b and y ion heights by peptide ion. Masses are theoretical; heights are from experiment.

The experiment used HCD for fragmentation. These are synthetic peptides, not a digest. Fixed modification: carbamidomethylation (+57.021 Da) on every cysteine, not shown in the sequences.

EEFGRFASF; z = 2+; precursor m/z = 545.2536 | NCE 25
831.41	10000 = y7,
166.09	8403 = y1,
253.12	8105 = y2,
684.35	5127 = y6,
259.09	3591 = b2,
837.39	2683 = b7,
416.21	2612 = y7(2+),
924.42	1943 = b8,
462.71	719 = b8(2+),
960.46	475 = y8,
766.35	471 = b6,
627.32	456 = y5,
619.28	435 = b5,
324.16	395 = y3,
471.22	285 = y4

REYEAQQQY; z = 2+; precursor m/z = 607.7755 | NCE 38
578.26	10000 = b4,
649.29	7720 = b5,
777.35	6948 = b6,
182.08	4810 = y1,
905.41	2568 = b7,
449.21	2166 = b3,
286.15	1423 = b2,
325.15	1340 = b5(2+),
310.14	931 = y2,
289.63	827 = b4(2+),
1033.47	492 = b8,
453.21	411 = b7(2+),
389.18	400 = b6(2+),
517.24	212 = b8(2+),
438.20	89 = y3

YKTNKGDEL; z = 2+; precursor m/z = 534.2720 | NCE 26
776.38	10000 = y7,
292.17	3147 = b2,
452.74	2749 = y8(2+),
468.72	2104 = b8(2+),
675.33	1024 = y6,
807.40	855 = b7,
936.44	776 = b8,
561.29	627 = y5,
904.47	518 = y8,
132.10	431 = y1,
635.35	361 = b5,
261.14	314 = y2,
404.20	264 = b7(2+)